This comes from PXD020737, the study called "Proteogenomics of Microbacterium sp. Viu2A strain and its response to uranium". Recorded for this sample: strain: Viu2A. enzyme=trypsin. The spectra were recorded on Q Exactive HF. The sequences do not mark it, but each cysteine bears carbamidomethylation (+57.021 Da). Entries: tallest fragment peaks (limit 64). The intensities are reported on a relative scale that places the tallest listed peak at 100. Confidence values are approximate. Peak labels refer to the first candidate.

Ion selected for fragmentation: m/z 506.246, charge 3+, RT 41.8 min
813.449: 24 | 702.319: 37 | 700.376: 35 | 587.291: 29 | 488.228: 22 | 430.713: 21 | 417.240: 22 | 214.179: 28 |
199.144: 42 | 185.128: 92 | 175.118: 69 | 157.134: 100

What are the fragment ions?
a2	157.134
y1	175.118
b2	185.128
y3	417.240
y7^2	430.713
y8^2	488.228
y12^2	702.319

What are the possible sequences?
LAELDDDGDRIER
Conf.: 99%

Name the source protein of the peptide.
DNA repair protein RecN (recN, A0AAJ6AQU4, Microbacterium maritypicum), residues 340 to 352.